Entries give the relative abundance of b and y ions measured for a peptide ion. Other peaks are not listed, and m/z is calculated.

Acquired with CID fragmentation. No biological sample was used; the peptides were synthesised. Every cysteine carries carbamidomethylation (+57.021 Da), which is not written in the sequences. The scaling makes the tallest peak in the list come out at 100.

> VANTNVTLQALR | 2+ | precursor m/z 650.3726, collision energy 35
285.156 3 b3+
288.203 11 y2+
351.219 1 y6++
359.240 20 y3+
386.203 7 b4+
400.753 1 y7++
457.775 1 y8++
487.299 36 y4+
500.246 13 b5+
508.298 1 y9++
565.320 35 y10++
599.315 24 b6+
600.383 30 y5+
600.838 30 y11++
700.362 5 b7+
701.430 100 y6+
800.499 40 y7+
813.446 11 b8+
914.542 28 y8+
941.505 13 b9+
1012.542 11 b10+
1015.589 13 y9+
1125.626 17 b11+
1129.632 6 y10+
1200.670 1 y11+

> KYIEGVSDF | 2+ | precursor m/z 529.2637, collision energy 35
166.086 20 y1+
281.113 13 y2+
292.166 2 b2+
296.160 1 b5++
345.695 2 b6++
368.145 58 y3+
389.211 1 b7++
405.250 19 b3+
446.724 8 b8++
467.214 3 y4+
524.235 1 y5+
534.292 2 b4+
591.314 3 b5+
653.278 20 y6+
690.382 100 b6+
766.362 3 y7+
777.414 17 b7+
892.441 27 b8+
929.425 1 y8+

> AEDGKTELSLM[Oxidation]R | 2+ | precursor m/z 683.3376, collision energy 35
201.087 2 b2+
301.643 8 b6++
316.114 4 b3+
322.154 3 y2+
366.164 1 b7++
373.135 6 b4+
382.702 1 y6++
422.706 1 b8++
433.226 1 y7++
435.238 6 y3+
466.222 1 b9++
501.230 15 b5+
522.270 31 y4+
522.764 31 b10++
583.298 39 y10++
602.278 15 b6+
635.354 30 y5+
647.819 3 y11++
731.321 14 b7+
764.397 34 y6+
844.405 17 b8+
865.445 100 y7+
931.437 5 b9+
993.540 4 y8+
1044.521 4 b10+
1050.561 6 y9+
1165.588 6 y10+
1191.556 4 b11+
1294.631 1 y11+